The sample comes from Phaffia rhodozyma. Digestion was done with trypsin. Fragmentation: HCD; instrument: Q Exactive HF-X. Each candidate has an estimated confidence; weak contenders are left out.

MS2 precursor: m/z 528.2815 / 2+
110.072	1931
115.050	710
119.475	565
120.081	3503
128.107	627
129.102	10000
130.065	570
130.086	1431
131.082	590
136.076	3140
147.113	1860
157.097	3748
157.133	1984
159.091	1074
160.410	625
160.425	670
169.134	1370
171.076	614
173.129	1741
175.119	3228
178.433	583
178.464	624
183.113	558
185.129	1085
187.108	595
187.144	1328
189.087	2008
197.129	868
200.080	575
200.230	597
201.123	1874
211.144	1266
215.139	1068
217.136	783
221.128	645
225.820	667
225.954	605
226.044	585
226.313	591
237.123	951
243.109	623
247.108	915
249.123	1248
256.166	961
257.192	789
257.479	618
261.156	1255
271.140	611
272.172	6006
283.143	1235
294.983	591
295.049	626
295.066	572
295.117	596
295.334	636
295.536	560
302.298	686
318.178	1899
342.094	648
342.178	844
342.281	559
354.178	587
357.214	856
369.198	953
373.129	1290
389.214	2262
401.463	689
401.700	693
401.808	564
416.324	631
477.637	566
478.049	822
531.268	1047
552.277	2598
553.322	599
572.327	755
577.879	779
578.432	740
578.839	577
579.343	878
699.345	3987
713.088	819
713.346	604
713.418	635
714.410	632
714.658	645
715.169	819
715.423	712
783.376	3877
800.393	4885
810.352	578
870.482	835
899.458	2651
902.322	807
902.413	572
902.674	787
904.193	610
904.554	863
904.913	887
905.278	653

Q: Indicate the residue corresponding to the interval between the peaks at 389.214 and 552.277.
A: It works out to 163.063, which fits tyrosine (Y) (residue mass 163.063).

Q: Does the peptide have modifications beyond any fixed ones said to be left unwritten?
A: No, there is none to report.

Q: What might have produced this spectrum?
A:
  GVVTFYAGNK - confident, 99%

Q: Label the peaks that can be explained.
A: {"147.113": "y1", "261.156": "y2", "318.178": "y3", "389.214": "y4", "552.277": "y5", "699.345": "y6", "800.393": "y7", "899.458": "y8", "157.097": "b2", "256.166": "b3", "357.214": "b4", "130.086": "y1-NH3", "129.102": "a2", "243.109": "AGN internal", "120.081": "imm F", "136.076": "imm Y"}

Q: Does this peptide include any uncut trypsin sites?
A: Missed cleavages: none.

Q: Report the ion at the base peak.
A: Peak m/z 129.102 -> a2: the first 2 residues (GV), charge 1+, minus CO.

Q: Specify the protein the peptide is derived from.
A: Methylenetetrahydrofolate reductase (A0A0F7SIA3), residues 525 to 534.